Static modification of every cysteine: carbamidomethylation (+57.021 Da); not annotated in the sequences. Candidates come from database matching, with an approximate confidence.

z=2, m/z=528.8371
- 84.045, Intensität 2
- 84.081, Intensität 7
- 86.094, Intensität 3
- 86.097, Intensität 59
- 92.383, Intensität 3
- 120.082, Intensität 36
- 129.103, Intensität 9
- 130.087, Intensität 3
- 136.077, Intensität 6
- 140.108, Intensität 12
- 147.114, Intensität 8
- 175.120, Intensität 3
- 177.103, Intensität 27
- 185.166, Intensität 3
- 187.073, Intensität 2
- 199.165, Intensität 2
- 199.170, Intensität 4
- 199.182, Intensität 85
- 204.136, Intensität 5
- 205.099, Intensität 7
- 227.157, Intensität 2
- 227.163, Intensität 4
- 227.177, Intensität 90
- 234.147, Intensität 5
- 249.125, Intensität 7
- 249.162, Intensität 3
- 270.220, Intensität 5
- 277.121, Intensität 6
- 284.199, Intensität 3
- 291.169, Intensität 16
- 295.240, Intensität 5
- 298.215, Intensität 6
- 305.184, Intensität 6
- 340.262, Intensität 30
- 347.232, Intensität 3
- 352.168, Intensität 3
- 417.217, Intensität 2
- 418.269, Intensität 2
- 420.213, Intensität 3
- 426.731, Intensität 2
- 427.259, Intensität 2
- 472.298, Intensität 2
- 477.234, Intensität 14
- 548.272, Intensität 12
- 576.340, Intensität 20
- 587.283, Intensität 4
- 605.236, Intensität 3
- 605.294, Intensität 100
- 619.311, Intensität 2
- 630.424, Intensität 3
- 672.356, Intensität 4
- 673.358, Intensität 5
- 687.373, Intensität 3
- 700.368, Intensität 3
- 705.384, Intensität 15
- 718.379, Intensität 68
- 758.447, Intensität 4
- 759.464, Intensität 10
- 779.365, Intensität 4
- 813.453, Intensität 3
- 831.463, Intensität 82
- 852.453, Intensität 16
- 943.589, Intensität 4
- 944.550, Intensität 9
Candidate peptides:
1) IK[Propionyl]EIAVTVK	low
Measured neutral mass: 1055.660 Da
Annotated peaks:
- 84.045, Intensität 2 immonium E-H2O
- 84.081, Intensität 7 immonium K-NH3
- 86.094, Intensität 3 n/a
- 86.097, Intensität 59 immonium L/I
- 92.383, Intensität 3 n/a
- 120.082, Intensität 36 n/a
- 129.103, Intensität 9 y1-H2O
- 130.087, Intensität 3 y1-NH3
- 136.077, Intensität 6 n/a
- 140.108, Intensität 12 n/a
- 147.114, Intensität 8 y1
- 175.120, Intensität 3 n/a
- 177.103, Intensität 27 n/a
- 185.166, Intensität 3 n/a
- 187.073, Intensität 2 n/a
- 199.165, Intensität 2 n/a
- 199.170, Intensität 4 n/a
- 199.182, Intensität 85 n/a
- 204.136, Intensität 5 n/a
- 205.099, Intensität 7 n/a
- 227.157, Intensität 2 n/a
- 227.163, Intensität 4 n/a
- 227.177, Intensität 90 n/a
- 234.147, Intensität 5 n/a
- 249.125, Intensität 7 n/a
- 249.162, Intensität 3 n/a
- 270.220, Intensität 5 a2
- 277.121, Intensität 6 n/a
- 284.199, Intensität 3 n/a
- 291.169, Intensität 16 n/a
- 295.240, Intensität 5 n/a
- 298.215, Intensität 6 b2
- 305.184, Intensität 6 n/a
- 340.262, Intensität 30 n/a
- 347.232, Intensität 3 y3
- 352.168, Intensität 3 n/a
- 417.217, Intensität 2 n/a
- 418.269, Intensität 2 n/a
- 420.213, Intensität 3 n/a
- 426.731, Intensität 2 n/a
- 427.259, Intensität 2 b3
- 472.298, Intensität 2 y8++
- 477.234, Intensität 14 n/a
- 548.272, Intensität 12 n/a
- 576.340, Intensität 20 n/a
- 587.283, Intensität 4 n/a
- 605.236, Intensität 3 n/a
- 605.294, Intensität 100 n/a
- 619.311, Intensität 2 n/a
- 630.424, Intensität 3 y6
- 672.356, Intensität 4 n/a
- 673.358, Intensität 5 n/a
- 687.373, Intensität 3 n/a
- 700.368, Intensität 3 n/a
- 705.384, Intensität 15 n/a
- 718.379, Intensität 68 n/a
- 758.447, Intensität 4 n/a
- 759.464, Intensität 10 y7
- 779.365, Intensität 4 n/a
- 813.453, Intensität 3 n/a
- 831.463, Intensität 82 n/a
- 852.453, Intensität 16 n/a
- 943.589, Intensität 4 y8
- 944.550, Intensität 9 n/a

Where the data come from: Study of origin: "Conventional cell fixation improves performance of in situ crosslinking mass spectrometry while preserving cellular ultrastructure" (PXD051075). The study covers Escherichia coli and Homo sapiens. The study tests whether pre-fixing cells with 4% formaldehyde, optionally followed by Triton X-100 permeabilization, preserves cell structure and improves in situ protein labeling and crosslinking for crosslinking mass spectrometry. These runs are monovalent NHS-ester labeling experiments in A549 lung carcinoma cells, comparing live cells with formaldehyde-fixed and fixed plus permeabilized cells, to measure the percent of the proteome labeled. Sample conditions: strain: A549; material: cells; treatment: no fixation; dose: 1 mM labeling reagent; time: 30 min labeling; medium: Ham's F-12K with 10% FBS. The proteins had been digested by trypsin. Fragmentation by HCD; spectra measured on Orbitrap Eclipse.